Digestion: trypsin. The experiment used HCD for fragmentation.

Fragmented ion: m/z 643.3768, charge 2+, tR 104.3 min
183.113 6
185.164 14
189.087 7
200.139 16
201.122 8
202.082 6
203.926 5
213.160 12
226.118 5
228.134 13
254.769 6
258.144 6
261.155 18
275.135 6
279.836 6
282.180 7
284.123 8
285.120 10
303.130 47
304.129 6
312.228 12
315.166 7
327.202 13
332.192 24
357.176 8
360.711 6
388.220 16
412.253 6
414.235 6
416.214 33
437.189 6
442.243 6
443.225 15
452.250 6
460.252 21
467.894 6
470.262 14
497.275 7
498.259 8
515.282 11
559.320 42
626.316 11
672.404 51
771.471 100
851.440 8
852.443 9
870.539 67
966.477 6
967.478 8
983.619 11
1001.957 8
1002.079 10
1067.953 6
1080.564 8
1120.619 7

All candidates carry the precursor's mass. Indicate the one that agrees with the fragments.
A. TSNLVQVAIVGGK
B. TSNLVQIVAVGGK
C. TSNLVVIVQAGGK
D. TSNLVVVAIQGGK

It's C: TSNLVVIVQAGGK. Match counts for b and y ions: 8 for A, 8 for B, 12 for C and 9 for D.

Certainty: confident
Assignments: 185.164 (int. LV-CO), 189.087 (b2), 200.139 (int. NL-CO), 202.082 (int. SN), 213.160 (int. LV), 228.134 (int. NL), 261.155 (y3), 275.135 (a3), 285.120 (b3-H2O), 303.130 (b3), 312.228 (int. LVV), 315.166 (y4-NH3), 327.202 (int. NLV), 332.192 (y4), 388.220 (a4), 412.253 (int. IVQA), 414.235 (int. SNLV), 416.214 (b4), 443.225 (y5-NH3), 460.252 (y5), 497.275 (b5-H2O), 498.259 (b5-NH3), 515.282 (b5), 559.320 (y6), 672.404 (y7), 771.471 (y8), 870.539 (y9), 983.619 (y10)